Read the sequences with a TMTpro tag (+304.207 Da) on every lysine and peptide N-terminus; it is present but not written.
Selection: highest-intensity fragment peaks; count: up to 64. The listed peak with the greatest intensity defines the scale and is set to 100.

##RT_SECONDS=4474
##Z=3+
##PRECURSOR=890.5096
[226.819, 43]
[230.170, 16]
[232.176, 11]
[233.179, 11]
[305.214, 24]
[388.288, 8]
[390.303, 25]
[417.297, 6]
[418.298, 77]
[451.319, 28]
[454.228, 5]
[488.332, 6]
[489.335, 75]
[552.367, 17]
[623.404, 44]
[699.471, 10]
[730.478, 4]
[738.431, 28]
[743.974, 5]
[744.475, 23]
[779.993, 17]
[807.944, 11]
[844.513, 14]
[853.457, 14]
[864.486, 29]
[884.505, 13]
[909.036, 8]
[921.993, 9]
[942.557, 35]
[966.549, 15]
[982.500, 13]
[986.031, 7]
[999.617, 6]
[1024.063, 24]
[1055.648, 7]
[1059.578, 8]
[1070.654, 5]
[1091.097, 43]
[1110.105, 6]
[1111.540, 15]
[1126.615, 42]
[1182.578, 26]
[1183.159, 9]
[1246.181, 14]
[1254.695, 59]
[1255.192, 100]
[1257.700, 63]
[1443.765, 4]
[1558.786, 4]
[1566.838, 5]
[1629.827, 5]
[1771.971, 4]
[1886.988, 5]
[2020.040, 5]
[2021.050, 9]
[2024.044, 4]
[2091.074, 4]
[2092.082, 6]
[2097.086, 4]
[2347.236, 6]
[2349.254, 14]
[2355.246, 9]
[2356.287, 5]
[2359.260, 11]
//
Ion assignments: {"305.21": "intact tag", "390.30": "a1", "418.30": "b1", "451.32": "y1", "454.23": "int PLQD", "489.34": "b2", "552.37": "y2", "623.40": "y3", "699.47": "b4", "738.43": "y4", "744.48": "b8 2+", "779.99": "b9 2+", "807.94": "y9 2+", "844.51": "b10 2+", "853.46": "y5", "864.49": "y10 2+", "884.51": "parent-H2O 3+", "909.04": "b11 2+", "921.99": "y11 2+", "942.56": "b6", "966.55": "b12 2+", "982.50": "y6", "986.03": "y12 2+", "999.62": "int PLQDLK", "1024.06": "b13 2+", "1055.65": "b7", "1059.58": "b14 2+", "1091.10": "y14 2+", "1110.11": "b15 2+", "1111.54": "y7", "1126.62": "y15 2+", "1182.58": "y8"}
Proposed sequence: IAPLQDLKAEEDDATK (confidence 0.99)
Mods: only the fixed ones
Cleavages seen: 14 of 15
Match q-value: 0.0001
Protein match: Fimbrial assembly protein (pilQ, Q6MPI6)
Location: 382-397
Observed mass: 2668.507 Da
Residues the ladder does not order: P3-L4

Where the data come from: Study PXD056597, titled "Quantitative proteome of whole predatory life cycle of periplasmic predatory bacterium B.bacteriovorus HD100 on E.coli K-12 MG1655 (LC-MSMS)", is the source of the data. The biological material was derived from Bdellovibrio bacteriovorus HD100. Conditions of this sample: strain: HD100 and K-12 MG1655; material: cell pellet; genotype: wild type; medium: Ca/HEPES buffer. Cleavage enzyme: trypsin. The instrument was Orbitrap Fusion Lumos.